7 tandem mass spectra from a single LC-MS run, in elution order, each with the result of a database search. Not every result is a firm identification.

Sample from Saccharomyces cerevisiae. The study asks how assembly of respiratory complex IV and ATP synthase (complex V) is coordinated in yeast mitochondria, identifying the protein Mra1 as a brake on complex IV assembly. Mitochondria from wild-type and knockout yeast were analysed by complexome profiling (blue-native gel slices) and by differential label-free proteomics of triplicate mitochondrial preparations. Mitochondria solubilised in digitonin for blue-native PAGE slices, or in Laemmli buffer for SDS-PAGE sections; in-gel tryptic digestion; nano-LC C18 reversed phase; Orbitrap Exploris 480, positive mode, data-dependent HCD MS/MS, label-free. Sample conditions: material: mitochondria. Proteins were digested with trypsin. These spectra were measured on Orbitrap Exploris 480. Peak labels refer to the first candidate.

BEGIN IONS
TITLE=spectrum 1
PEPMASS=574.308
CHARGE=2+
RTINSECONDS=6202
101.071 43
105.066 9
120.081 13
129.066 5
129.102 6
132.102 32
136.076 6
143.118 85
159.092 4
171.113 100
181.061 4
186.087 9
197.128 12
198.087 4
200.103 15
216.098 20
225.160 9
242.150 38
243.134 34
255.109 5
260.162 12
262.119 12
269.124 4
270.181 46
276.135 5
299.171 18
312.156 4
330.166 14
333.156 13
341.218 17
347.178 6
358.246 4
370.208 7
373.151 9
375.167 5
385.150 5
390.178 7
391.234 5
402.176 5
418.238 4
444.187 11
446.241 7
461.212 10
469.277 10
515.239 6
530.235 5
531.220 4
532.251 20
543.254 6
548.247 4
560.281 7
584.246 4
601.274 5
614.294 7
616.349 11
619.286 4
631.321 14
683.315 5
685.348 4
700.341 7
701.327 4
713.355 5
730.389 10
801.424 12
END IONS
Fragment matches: b2 at 171.113; a2 at 143.118; b3 at 270.181; imm Q at 101.071; y2-H2O at 242.150; y2-NH3 at 243.134; y1 at 132.102; int(SQ) at 216.098; int(VAQ) at 299.171; b4 at 341.218; int(AQ) at 200.103; y3-NH3 at 330.166; imm F at 120.081; int(FNA) at 333.156; int(FN) at 262.119; y2 at 260.162; b8 at 801.424; b6 at 616.349; int(AQFN) at 461.212; b5 at 469.277; b7 at 730.389; int(NA) at 186.087; int(VAQF) at 446.241; int(QFN) at 390.178; int(QF) at 276.135; b7-NH3 at 713.355; int(SQ-H2O) at 198.087
Ranking: {"AVVAQFNASQL": "99%"}
Formula: C51H82N14O16
Intensity explained: 72%
From protein: Prohibitin-2 (PHB2, P50085)
Residues: 160-170
Residues whose order the peaks leave open: A1-V2

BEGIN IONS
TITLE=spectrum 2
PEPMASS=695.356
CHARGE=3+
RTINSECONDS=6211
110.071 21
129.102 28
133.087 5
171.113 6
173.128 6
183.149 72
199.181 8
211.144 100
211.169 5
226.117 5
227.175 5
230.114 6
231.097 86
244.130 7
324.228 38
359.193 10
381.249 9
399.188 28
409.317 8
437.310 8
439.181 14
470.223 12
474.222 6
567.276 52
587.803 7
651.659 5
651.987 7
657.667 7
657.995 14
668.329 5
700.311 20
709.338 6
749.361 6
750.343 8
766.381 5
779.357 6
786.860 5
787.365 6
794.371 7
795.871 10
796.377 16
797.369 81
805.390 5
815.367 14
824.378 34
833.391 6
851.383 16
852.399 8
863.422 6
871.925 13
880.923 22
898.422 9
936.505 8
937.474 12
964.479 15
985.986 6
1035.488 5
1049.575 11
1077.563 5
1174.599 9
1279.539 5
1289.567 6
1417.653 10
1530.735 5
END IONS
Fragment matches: b2 at 211.144; y2 at 231.097; y7 at 797.369; a2 at 183.149; int(PPEDK) at 567.276; b3 at 324.228; y15++ at 824.378; y7++ at 399.188; y16++ at 880.923; imm H at 110.071; y6 at 700.311; y14++ 13C at 796.377; y15-H2O++ at 815.367; int(PPED) at 439.181; y16-H2O++ at 871.925; int(PEDK) at 470.223; y17++ at 937.474; b10 at 1049.575; y3 at 359.193; y14++ at 795.871; int(PLLG) at 381.249; y8 at 898.422; int(LL-CO) at 199.181; b4 at 437.310; a4 at 409.317; int(DK) at 244.130; b16++ at 863.422; y14-NH3++ at 787.365; y7-H2O at 779.357; y4 at 474.222; y18++ at 985.986; int(LG) at 171.113; y14-H2O++ at 786.860; int(LL) at 227.175; y9 at 1035.488; y11 at 1279.539
Ranking: {"IPLLGPTLEDHTPPEDKPN[+0.9840]": "98%"}
Formula: C93H146N22O32
Intensity explained: 77%
From protein: Cytochrome b-c1 complex subunit 10, mitochondrial (QCR10, P37299)
Residues: 59-77
Residues whose order the peaks leave open: P6-L8, E9-D10, P14-E15, P18-N19

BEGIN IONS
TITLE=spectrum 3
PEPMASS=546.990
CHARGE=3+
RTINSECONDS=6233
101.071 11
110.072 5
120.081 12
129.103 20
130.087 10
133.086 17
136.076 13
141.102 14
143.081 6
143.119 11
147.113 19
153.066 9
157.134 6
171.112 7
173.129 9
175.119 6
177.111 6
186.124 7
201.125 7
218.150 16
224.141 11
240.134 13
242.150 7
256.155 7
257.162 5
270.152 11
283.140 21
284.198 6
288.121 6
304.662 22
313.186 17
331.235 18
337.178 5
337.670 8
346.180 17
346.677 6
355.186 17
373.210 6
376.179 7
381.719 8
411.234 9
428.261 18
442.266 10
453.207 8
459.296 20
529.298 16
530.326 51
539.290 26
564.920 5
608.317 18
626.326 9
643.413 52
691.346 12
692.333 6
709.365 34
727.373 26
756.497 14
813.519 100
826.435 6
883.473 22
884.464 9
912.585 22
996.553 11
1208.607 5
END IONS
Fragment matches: y8 at 813.519; y6 at 643.413; y5 at 530.326; b7-H2O at 709.365; b7 at 727.373; b5 at 539.290; b6-H2O++ at 304.662; y9 at 912.585; b9 at 883.473; int(PGQ) at 283.140; y4 at 459.296; y1-H2O at 129.103; y1 at 147.113; b6-H2O at 608.317; y3 at 331.235; b7-H2O++ at 355.186; int(LAQ) at 313.186; y2 at 218.150; y7 at 756.497; b2-NH3 at 240.134; b2-H2O++ at 120.081; imm Q at 101.071; int(GL-CO) at 143.119; b10 at 996.553; b5++ at 270.152; y4-NH3 at 442.266; y1-NH3 at 130.087; b6 at 626.326; b4 at 411.234; int(GL) at 171.112; int(QL) at 242.150; y2-NH3 at 201.125; int(GLL) at 284.198; b8 at 826.435; b2 at 257.162
Ranking: {"K[+57.0215]APGQSTVGLLAQLAK": "60%", "[+57.0215]-KAPGQSTVGLLAQLAK": "30%"}
From protein: Mitochondrial phosphate carrier protein (MIR1, P23641)
Residues: 247-262

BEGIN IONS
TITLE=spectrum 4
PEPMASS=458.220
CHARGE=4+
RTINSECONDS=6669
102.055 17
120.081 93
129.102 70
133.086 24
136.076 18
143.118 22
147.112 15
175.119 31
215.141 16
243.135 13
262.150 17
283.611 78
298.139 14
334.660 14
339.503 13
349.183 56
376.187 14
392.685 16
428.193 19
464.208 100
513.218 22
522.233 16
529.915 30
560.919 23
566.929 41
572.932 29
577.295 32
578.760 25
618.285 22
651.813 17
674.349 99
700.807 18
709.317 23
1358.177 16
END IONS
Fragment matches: y4 at 464.208; y6 at 674.349; imm F at 120.081; y3 at 349.183; y5 at 577.295; y1 at 175.119; y14+++ at 529.915; y15+++ at 572.932; b10++ at 578.760; y12++ at 709.317; b11-H2O++ at 618.285; y12-NH3++ at 700.807; y2 at 262.150; imm E at 102.055; a2 at 215.141; b2 at 243.135
Ranking: {"LEGIDVFDTKPLDSSR, carrying a calcium ion in place of two protons (+37.947 Da) at an undetermined site": "90%"}
From protein: Cytochrome c oxidase subunit 4, mitochondrial (COX4, P04037)
Residues: 75-90

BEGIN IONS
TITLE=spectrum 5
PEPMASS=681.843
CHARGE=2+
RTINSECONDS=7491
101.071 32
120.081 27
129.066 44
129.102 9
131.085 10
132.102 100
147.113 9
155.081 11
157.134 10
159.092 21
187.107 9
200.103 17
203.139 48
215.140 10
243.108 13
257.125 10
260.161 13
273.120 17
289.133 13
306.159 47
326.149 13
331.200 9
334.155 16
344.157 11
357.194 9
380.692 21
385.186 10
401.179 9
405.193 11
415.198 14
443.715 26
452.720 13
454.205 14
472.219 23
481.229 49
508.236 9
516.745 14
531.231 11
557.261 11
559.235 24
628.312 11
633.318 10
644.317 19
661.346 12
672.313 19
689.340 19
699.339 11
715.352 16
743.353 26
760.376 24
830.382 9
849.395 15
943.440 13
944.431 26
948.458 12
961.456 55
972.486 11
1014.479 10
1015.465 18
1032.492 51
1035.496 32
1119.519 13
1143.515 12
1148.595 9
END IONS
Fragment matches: y1 at 132.102; b10 at 961.456; b11 at 1032.492; y2 at 203.139; a2 at 306.159; int(AG) at 129.066; int(AG-CO) at 101.071; imm F at 120.081; b10-NH3 at 944.431; b7-NH3 at 743.353; b5-NH3 at 559.235; b7 at 760.376; imm W at 159.092; b6 at 689.340; b6-NH3 at 672.313; b11-NH3 at 1015.465; int(ASGG) at 273.120; int(GAA) at 200.103; b2 at 334.155; y3 at 260.161; int(AGN) at 243.108; b10-H2O at 943.440; b13-NH3 at 1143.515; a6 at 661.346; b3 at 405.193; b11-H2O at 1014.479; int(GGAA) at 257.125; y4 at 331.200; b8-NH3 at 830.382
Ranking: {"WFAGNLASGGAAGAL": "99%"}
Formula: C62H91N17O18
Intensity explained: 60%
Residues whose order the peaks leave open: W1-F2, G4-L6, S8-G10

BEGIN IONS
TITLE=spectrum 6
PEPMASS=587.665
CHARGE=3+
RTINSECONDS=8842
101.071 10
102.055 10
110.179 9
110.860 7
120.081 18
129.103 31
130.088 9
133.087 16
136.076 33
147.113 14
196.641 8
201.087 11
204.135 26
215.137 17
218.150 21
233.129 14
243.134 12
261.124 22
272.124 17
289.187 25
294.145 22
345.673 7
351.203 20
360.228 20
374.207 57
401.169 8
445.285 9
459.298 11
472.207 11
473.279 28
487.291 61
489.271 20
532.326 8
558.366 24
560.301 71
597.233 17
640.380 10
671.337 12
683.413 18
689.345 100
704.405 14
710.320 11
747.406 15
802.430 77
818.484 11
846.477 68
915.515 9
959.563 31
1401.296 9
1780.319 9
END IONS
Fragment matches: y7 at 689.345; y8 at 802.430; y6 at 560.301; b7 at 846.477; int(PYLL) at 487.291; int(PYL) at 374.207; imm Y at 136.076; b8 at 959.563; y1-H2O at 129.103; b4 at 473.279; y3 at 289.187; int(PY) at 261.124; y2 at 218.150; y4 at 360.228; y5 at 489.271; b6 at 683.413; int(AEA) at 272.124; int(PYLLPY) at 747.406; int(PY-CO) at 233.129; y1 at 147.113; y7-H2O at 671.337; int(LE) at 243.134; a7 at 818.484; int(EA) at 201.087; imm E at 102.055; a4 at 445.285; y9 at 915.515; y1-NH3 at 130.088; int(EAEA) at 401.169
Ranking: {"VPYLLPYILEAEAAAK": "99%"}
Formula: C85H133N17O23
Intensity explained: 75%
From protein: Cytochrome b-c1 complex subunit 7, mitochondrial (QCR7, P00128)
Residues: 100-115
Residues whose order the peaks leave open: V1-L4, L5-P6

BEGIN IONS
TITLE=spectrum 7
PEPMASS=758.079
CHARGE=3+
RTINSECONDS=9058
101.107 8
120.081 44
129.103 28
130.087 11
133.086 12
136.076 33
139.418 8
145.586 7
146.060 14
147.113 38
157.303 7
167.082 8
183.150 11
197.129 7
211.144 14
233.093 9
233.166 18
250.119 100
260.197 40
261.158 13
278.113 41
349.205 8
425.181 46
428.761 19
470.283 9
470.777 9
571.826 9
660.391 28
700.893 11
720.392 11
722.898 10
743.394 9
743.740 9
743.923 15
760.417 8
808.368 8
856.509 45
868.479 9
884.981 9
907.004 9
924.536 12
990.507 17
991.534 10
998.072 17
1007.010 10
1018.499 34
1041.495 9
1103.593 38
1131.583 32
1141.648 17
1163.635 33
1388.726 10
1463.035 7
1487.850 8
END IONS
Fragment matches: nothing assigned
Ranking: no reliable match